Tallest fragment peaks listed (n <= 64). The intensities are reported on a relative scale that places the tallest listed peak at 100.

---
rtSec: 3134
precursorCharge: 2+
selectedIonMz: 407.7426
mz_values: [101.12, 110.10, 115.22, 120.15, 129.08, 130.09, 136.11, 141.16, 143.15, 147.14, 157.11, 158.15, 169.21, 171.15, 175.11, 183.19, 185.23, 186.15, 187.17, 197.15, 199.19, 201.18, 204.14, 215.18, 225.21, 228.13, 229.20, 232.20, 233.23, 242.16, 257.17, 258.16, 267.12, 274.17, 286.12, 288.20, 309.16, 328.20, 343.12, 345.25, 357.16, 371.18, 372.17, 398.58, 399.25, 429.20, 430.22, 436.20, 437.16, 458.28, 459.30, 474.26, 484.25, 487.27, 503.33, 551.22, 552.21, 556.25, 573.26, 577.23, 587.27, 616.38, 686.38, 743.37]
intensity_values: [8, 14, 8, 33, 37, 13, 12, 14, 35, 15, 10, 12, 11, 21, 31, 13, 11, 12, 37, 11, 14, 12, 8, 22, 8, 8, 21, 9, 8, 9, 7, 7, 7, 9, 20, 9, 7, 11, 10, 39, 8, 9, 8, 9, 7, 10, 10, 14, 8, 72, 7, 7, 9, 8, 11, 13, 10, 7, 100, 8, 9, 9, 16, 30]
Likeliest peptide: AGLDLGLR [near certain]
Calculated mass: 813.4709 Da
Precursor error: -0.3 ppm
Intensity explained: 40%
Backbone bonds with an ion: 7 of 7
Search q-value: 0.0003
Observed mass: 813.471 Da
Stretches of unproven order: none
Assigned peaks: 175.11 is y1 +R, 288.20 is y2 +L, 345.25 is y3 +G, 458.28 is y4 +L, 573.26 is y5 +D, 686.38 is y6 +L, 743.37 is y7 +G, 129.08 is b2 +AG, 242.16 is b3 +L, 357.16 is b4 +D, 157.11 is y1-H2O, 328.20 is y3-NH3, 556.25 is y5-NH3, 101.12 is a2, 398.58 is p-H2O 2+, 459.30 is y4 isotope

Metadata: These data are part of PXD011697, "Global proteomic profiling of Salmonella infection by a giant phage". Species sampled: Salmonella phage SPN3US. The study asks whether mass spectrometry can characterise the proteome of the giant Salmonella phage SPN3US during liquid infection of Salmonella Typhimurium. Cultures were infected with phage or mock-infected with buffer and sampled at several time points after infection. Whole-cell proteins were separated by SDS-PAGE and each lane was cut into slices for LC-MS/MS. Conditions of this sample: material: cells; medium: M9CA medium with glucose. The protein sample was treated with trypsin for digestion. MS used: Orbitrap Fusion Lumos. Fragment masses are of low resolution, good to about 0.5 m/z.